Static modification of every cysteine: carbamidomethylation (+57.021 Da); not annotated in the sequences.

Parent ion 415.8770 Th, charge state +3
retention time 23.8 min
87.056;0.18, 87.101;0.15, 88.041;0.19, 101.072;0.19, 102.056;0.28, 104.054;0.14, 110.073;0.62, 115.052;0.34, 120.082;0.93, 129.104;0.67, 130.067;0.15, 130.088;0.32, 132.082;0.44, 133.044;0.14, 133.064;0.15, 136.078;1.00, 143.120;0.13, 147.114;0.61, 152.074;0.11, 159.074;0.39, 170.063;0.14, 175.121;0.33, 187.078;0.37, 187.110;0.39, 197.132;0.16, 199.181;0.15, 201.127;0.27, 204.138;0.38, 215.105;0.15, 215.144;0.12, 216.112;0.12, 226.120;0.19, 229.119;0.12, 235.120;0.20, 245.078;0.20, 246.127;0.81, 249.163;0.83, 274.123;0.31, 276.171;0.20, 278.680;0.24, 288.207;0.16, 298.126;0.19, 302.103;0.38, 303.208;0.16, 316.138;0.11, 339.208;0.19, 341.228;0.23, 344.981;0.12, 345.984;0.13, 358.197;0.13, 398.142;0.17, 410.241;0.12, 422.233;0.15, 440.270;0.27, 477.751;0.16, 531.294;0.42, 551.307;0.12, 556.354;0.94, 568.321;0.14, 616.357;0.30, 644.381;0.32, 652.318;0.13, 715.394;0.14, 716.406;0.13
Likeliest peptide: SWEGAFQHVGK, 99%
Elemental formula: C57H80N16O16
Calculated mass: 1244.5938 Da
Precursor error: +12.3 ppm
Share of listed intensity explained: 37%
Cleavages seen: 8 of 10
Protein's organism: Homo sapiens
Observed mass: 1244.609 Da
Residues the ladder does not order: S1-W2, G4-A5
Assignments:
y1: 147.114
y2: 204.138
y3: 303.208
y4: 440.270
y5: 568.321
y6: 715.394
y6^2: 358.197
y8^2: 422.233
b2: 274.123
y1-H2O: 129.104
y1-NH3: 130.088
y2-NH3: 187.110
y5-NH3: 551.307
y9-H2O^2: 477.751
a2: 246.127
imm(Q): 101.072
imm(E): 102.056
imm(H): 110.073
imm(F): 120.082

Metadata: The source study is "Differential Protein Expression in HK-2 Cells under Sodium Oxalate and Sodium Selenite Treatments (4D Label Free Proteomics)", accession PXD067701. This one is from Homo sapiens. Sample details: strain: HK-2; material: cells; treatment: sodium oxalate. The proteins had been digested by trypsin. Peptides were fragmented with HCD and the spectra were recorded on Q Exactive.